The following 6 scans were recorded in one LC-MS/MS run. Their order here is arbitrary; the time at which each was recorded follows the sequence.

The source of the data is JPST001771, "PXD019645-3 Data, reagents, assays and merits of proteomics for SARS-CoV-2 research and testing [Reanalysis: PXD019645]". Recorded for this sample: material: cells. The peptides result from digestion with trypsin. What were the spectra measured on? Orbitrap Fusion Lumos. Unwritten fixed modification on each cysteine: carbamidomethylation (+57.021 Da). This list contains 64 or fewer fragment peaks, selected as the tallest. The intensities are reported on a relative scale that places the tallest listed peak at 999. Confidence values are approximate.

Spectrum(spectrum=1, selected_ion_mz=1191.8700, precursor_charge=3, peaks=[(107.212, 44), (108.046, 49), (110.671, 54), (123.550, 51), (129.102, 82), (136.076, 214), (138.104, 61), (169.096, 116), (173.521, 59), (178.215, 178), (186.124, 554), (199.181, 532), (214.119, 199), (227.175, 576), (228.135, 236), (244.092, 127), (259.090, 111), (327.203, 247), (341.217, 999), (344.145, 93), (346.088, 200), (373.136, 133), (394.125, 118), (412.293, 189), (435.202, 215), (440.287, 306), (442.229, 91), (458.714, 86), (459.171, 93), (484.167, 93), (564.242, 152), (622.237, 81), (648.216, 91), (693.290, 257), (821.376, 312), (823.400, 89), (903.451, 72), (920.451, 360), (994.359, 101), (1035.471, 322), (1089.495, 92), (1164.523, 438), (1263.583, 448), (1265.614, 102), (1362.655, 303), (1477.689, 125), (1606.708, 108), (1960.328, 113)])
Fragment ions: 435.202 y3 +CQK, 564.242 y4 +E, 693.290 y5 +E, 821.376 y6 +K, 920.451 y7 +V, 1035.471 y8 +D, 1164.523 y9 +E, 1263.583 y10 +V, 1362.655 y11 +V, 1477.689 y12 +D, 1606.708 y13 +E, 227.175 b2 +LL, 341.217 b3 +N, 440.287 b4 +V, 129.102 y1-H2O, 199.181 a2, 412.293 a4, 186.124 internal-NV-CO, 214.119 internal-NV, 228.135 internal-LN, 244.092 internal-EN, 259.090 internal-EE, 327.203 internal-LNV, 344.145 internal-LDD, 346.088 internal-DDD, 373.136 internal-ENE, 394.125 internal-DDY, 442.229 internal-NVLD, 459.171 internal-LDDD, 136.076 imm. Y
Sequence: LLNVLDDDYLENEEEYEDVVEDVKEECQK (99%)
RT: 15.3 min

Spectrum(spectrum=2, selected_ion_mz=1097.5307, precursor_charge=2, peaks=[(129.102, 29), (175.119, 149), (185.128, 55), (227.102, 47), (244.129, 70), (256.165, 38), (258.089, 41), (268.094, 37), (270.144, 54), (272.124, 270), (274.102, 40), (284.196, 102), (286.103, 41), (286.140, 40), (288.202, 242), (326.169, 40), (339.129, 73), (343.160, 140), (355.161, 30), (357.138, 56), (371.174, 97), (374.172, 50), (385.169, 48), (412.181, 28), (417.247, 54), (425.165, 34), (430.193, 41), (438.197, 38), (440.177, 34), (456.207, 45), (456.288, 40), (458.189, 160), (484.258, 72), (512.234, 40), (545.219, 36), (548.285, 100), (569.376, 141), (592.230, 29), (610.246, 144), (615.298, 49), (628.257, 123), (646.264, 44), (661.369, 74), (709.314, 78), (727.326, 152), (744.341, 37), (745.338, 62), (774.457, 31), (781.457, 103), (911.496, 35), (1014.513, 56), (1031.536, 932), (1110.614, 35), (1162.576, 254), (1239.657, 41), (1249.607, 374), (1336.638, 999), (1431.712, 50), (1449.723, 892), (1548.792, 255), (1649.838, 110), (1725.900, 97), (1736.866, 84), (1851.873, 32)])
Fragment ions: 175.119 y1 +R, 288.202 y2 +L, 417.247 y3 +E, 548.285 y4 +M, 661.369 y5 +L, 774.457 y6 +L, 1031.536 y8 +PC, 1162.576 y9 +M, 1249.607 y10 +S, 1336.638 y11 +S, 1449.723 y12 +I, 1548.792 y13 +V, 1649.838 y14 +T, 1736.866 y15 +S, 272.124 b3 +DGV, 343.160 b4 +A, 458.189 b5 +D, 545.219 b6 +S, 646.264 b7 +T, 745.338 b8 +V, 1014.513 y8-NH3, 1431.712 y12-H2O, 440.177 b5-H2O, 628.257 b7-H2O, 727.326 b8-H2O, 244.129 a3, 430.193 a5, 258.089 internal-PC, 274.102 internal-ADS, 286.140 internal-VAD, 371.174 internal-PCL, 374.172 internal-LME, 484.258 internal-PCLL, 615.298 internal-PCLLM, 744.341 internal-PCLLME
Sequence: DGVADSTVISSMPCLLMELR (99%)
RT: 16.6 min

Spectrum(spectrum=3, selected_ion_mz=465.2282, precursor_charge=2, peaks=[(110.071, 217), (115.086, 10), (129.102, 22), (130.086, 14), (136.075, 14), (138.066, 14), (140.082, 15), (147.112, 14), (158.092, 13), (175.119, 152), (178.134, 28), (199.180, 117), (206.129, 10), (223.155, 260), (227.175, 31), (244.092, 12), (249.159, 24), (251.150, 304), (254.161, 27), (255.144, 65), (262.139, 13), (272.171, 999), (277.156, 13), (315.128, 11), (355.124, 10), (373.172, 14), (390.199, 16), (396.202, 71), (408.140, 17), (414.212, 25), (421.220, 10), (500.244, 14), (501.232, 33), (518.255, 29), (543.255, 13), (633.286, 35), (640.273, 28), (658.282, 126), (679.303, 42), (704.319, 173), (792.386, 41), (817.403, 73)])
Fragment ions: 175.119 y1 +R, 272.171 y2 +P, 679.303 y5 +YED, 792.386 y6 +L, 251.150 b2 +HL, 414.212 b3 +Y, 543.255 b4 +E, 658.282 b5 +D, 158.092 y1-NH3, 254.161 y2-H2O, 255.144 y2-NH3, 396.202 b3-H2O, 640.273 b5-H2O, 223.155 a2, 249.159 internal-LY-CO, 277.156 internal-LY, 408.140 internal-YED, 110.071 imm. H, 136.075 imm. Y
Sequence: HLYEDPR (99%)
RT: 3.6 min

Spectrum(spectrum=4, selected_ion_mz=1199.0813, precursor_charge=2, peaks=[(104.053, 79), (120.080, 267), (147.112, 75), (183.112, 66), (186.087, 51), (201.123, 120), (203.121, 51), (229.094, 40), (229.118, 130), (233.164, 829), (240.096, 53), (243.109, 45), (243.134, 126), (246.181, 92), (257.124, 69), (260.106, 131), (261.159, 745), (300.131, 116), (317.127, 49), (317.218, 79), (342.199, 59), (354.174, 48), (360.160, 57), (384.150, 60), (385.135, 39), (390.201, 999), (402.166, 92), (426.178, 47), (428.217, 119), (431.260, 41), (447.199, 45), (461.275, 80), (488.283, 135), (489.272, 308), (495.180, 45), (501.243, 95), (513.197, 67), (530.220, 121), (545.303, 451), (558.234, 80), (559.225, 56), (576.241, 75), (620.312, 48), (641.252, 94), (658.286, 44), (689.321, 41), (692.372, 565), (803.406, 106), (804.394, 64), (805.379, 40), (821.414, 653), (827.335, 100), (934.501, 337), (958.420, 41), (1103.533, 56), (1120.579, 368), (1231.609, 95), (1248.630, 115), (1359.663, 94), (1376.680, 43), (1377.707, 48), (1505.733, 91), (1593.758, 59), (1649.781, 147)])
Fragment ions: 147.112 y1 +K, 246.181 y2 +V, 317.218 y3 +A, 431.260 y4 +N, 488.283 y5 +G, 545.303 y6 +G, 692.372 y7 +F, 821.414 y8 +E, 934.501 y9 +I, 1120.579 y10 +W, 1248.630 y11 +Q, 1376.680 y12 +Q, 1505.733 y13 +E, 1649.781 y15 +GS, 261.159 b2 +FI, 390.201 b3 +E, 489.272 b4 +V, 620.312 b5 +M, 803.406 y8-H2O, 804.394 y8-NH3, 1231.609 y11-NH3, 1359.663 y12-NH3, 233.164 a2, 461.275 a4, 186.087 internal-QG, 201.123 internal-EV-CO, 229.094 internal-GGN, 229.118 internal-EV, 243.109 internal-GNA, 243.134 internal-IE, 257.124 internal-QQ, 260.106 internal-MQ, 300.131 internal-GGNA, 317.127 internal-MQG, 342.199 internal-IEV, 360.160 internal-EVM, 104.053 imm. M, 120.080 imm. F
Sequence: FIEVMQGSEQQWIEFGGNAVK (99%)
RT: 14.8 min

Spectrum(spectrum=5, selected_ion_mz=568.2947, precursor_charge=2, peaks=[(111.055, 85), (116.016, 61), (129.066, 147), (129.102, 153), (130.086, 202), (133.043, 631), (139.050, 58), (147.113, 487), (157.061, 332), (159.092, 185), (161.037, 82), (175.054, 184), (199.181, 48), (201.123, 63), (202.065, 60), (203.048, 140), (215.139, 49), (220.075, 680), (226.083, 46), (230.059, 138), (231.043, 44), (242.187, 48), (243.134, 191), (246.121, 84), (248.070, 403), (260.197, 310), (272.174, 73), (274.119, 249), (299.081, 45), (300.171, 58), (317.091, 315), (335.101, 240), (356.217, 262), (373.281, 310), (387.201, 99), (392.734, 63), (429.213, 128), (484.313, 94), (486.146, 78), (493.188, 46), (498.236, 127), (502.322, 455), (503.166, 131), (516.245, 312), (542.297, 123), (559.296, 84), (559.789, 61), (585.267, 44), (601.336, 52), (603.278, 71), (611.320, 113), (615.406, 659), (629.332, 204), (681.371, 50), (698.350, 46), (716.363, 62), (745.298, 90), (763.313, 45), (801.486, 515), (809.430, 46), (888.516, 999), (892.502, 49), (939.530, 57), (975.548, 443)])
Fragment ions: 147.113 y1 +K, 260.197 y2 +I, 373.281 y3 +L, 502.322 y4 +E, 615.406 y5 +I, 801.486 y6 +W, 888.516 y7 +S, 975.548 y8 +S, 248.070 b2 +CS, 335.101 b3 +S, 763.313 b6 +WIE, 129.102 y1-H2O, 130.086 y1-NH3, 242.187 y2-H2O, 484.313 y4-H2O, 392.734 y6-NH3++, 230.059 b2-H2O, 317.091 b3-H2O, 503.166 b4-H2O, 745.298 b6-H2O, 133.043 a1, 220.075 a2, 215.139 internal-IE-CO, 243.134 internal-IE, 246.121 internal-SW-CO, 272.174 internal-WI-CO, 274.119 internal-SW, 300.171 internal-WI, 356.217 internal-IEL, 387.201 internal-SWI, 429.213 internal-WIE, 516.245 internal-SWIE, 542.297 internal-WIEL, 159.092 imm. W
Sequence: CSSWIELIK (99%)
RT: 12.7 min

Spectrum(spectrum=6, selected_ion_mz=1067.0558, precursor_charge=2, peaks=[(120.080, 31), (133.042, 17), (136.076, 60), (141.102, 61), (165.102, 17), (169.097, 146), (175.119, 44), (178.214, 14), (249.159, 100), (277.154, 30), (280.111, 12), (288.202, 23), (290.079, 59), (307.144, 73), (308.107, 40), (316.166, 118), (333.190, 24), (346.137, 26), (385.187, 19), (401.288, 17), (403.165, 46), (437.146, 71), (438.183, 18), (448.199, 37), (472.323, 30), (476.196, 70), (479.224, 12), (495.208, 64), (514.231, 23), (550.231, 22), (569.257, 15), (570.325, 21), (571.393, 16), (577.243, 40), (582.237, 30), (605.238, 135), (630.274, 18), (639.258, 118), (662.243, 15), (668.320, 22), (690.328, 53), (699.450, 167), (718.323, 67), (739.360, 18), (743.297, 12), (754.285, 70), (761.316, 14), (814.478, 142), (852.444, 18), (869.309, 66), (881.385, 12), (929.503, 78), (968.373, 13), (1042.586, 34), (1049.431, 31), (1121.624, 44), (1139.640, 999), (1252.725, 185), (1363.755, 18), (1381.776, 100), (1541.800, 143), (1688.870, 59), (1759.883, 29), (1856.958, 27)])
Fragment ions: 175.119 y1 +R, 288.202 y2 +L, 401.288 y3 +L, 472.323 y4 +A, 571.393 y5 +V, 699.450 y6 +Q, 814.478 y7 +D, 929.503 y8 +D, 1042.586 y9 +L, 1139.640 y10 +P, 570.325 y10++, 1252.725 y11 +L, 1381.776 y12 +E, 1541.800 y13 +C, 1688.870 y14 +F, 1759.883 y15 +A, 1856.958 y16 +P, 277.154 b2 +YI, 881.385 b7, 1121.624 y10-H2O, 1363.755 y12-H2O, 249.159 a2, 141.102 internal-PA-CO, 169.097 internal-PA, 280.111 internal-FC-CO, 290.079 internal-CE, 308.107 internal-FC, 316.166 internal-PAF, 403.165 internal-CEL, 437.146 internal-FCE, 476.196 internal-PAFC, 550.231 internal-FCEL, 569.257 internal-PLDDQ, 605.238 internal-PAFCE, 668.320 internal-PLDDQV, 718.323 internal-PAFCEL, 120.080 imm. F, 133.042 imm. C(cam), 136.076 imm. Y
Sequence: YIPAFCELPLDDQVALLR (99%)
RT: 16.5 min